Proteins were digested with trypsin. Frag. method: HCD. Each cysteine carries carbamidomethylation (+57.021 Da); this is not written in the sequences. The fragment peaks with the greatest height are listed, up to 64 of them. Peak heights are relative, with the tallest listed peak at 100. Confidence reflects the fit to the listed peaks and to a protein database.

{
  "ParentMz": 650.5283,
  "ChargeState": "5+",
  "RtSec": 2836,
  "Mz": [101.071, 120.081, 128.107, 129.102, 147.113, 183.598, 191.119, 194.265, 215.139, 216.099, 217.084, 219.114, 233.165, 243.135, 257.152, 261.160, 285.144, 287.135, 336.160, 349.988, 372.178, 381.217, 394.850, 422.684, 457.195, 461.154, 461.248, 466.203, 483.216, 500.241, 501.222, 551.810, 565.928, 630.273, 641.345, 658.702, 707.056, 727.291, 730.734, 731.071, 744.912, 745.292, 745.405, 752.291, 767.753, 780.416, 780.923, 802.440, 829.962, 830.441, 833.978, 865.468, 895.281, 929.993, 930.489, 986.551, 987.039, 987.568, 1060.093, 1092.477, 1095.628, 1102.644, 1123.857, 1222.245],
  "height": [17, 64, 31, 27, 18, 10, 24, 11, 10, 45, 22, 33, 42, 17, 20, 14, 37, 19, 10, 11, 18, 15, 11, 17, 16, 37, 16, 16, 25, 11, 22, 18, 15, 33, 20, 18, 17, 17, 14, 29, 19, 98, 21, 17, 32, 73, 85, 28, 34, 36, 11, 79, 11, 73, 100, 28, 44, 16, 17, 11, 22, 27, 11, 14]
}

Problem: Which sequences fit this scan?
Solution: (ac)-LESEEDVSQAFLEAVAEEKPHVKPYFSK - high, 99%

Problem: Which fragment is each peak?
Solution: immonium Q at 101.071 | immonium F at 120.081 | a1 at 128.107 | y1-H2O at 129.102 | y1 at 147.113 | a2 at 257.152 | b2 at 285.144 | internal SQA at 287.135 | b3 at 372.178 | y3 at 381.217 | internal SEED at 461.154 | b4-H2O at 483.216 | b4 at 501.222 | y9(2+) at 551.810 | b5 at 630.273 | y5 at 641.345 | y18(3+) at 707.056 | b6-H2O at 727.291 | y19(3+) at 730.734 | y19(3+)+i at 731.071 | y12(2+) at 744.912 | b6 at 745.292 | y13(2+) at 780.416 | y13(2+)+i at 780.923 | y21(3+) at 802.440 | y14(2+) at 829.962 | y15(2+) at 865.468 | y16(2+) at 929.993 | y16(2+)+i at 930.489 | y17(2+) at 986.551

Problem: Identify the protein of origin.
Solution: Myosin light chain kinase, smooth muscle (MYLK, Q15746), residues 1786 to 1813.

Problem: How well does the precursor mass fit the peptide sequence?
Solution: A theoretical m/z of 650.5258 puts the error at +3.9 ppm.

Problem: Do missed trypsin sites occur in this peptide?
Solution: It has none.

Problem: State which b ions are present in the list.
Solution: b2, b3, b4, b5 and b6.